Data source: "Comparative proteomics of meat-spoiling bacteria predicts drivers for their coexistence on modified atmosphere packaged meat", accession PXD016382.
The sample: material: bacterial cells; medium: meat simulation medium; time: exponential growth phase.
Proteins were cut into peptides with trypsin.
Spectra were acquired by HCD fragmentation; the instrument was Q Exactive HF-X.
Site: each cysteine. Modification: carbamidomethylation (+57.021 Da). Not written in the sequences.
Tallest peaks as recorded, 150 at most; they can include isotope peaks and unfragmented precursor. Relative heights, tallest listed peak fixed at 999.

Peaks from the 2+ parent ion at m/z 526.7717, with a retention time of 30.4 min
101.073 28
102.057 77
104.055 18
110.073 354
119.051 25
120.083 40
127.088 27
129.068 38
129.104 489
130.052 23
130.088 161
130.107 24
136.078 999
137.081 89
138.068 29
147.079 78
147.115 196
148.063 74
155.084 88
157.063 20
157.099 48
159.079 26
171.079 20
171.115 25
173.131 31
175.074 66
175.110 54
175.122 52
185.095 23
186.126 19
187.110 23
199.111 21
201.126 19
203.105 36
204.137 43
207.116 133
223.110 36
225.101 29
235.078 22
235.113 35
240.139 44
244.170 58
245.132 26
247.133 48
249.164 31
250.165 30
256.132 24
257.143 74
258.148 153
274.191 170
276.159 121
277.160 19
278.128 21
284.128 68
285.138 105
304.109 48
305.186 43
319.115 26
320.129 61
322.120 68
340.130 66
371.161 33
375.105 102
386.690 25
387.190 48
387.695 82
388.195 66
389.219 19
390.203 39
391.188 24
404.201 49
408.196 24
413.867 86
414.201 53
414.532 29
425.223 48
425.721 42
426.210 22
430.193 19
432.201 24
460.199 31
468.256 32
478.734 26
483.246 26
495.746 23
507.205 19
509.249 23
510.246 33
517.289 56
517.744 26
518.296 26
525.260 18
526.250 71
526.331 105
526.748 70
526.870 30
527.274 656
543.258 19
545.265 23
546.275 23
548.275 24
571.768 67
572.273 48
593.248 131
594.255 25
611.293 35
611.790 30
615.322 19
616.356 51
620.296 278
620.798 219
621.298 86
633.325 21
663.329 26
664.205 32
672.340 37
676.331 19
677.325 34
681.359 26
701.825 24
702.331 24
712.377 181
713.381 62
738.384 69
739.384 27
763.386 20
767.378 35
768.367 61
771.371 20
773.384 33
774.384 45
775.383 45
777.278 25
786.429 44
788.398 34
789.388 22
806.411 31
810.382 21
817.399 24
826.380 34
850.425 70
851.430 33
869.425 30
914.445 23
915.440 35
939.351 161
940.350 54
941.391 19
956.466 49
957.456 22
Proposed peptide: TTSM[Oxidation]VLCPK - 90%
Mods: oxidation on M4 | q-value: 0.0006 | Protein's organism: Brochothrix thermosphacta | Measured neutral mass: 1051.529 Da | Order taken from the database: none
Fragment matches:
- imm(M), 104.055
- y1-H2O, 129.104
- y1-NH3, 130.088
- y1-H2O 13C, 130.107
- y1, 147.115
- a2, 175.110
- b2-H2O, 185.095
- b2, 203.105
- y2, 244.170
- y3, 404.201
- y4, 517.289
- y5, 616.356
- y6, 763.386
- y7-CH4SO, 786.429
- y7, 850.425
- y7 13C, 851.430
Likely also present: SSYPGESMGYKNEK (3+), giving b2 175.074, y2 276.159, y3 390.203, y4 518.296, y6 738.384, y7 869.425, y8 956.466